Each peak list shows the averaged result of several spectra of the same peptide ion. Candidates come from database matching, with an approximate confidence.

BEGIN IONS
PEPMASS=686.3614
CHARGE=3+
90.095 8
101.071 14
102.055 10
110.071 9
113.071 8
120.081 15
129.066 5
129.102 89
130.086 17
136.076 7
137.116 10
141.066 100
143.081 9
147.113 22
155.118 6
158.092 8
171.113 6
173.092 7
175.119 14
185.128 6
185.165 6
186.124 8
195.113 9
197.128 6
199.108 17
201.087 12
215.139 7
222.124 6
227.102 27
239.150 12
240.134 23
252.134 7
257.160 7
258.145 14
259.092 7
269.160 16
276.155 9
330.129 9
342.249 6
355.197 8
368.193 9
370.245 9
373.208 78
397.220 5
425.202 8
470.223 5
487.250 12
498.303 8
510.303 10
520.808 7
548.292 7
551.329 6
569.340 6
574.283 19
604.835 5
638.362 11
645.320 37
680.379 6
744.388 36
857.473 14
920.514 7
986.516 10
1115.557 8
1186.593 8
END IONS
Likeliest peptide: GMK(+57.02)GAIQKAEEIVASNPEK (0.35); else GMKGAIQK(+57.02)AEEIVASNPEK (0.30); else GM(+57.02)KGAIQKAEEIVASNPEK (0.25); else (+57.02)-GMKGAIQKAEEIVASNPEK (0.10)
Taxon: Escherichia coli
Annotated peaks, taking the likeliest candidate:
101.071	imm Q
102.055	imm E
129.102	y1-H2O
130.086	y1-NH3
147.113	y1
258.145	y2-H2O
276.155	y2
330.129	int(AEE)
355.197	y3-H2O
370.245	int(IQK)
373.208	y3
470.223	y4-NH3
487.250	y4
574.283	y5
645.320	y6
744.388	y7
857.473	y8
986.516	y9
1115.557	y10
1186.593	y11

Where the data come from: Organism(s): Escherichia coli. Fragmentation mode: HCD.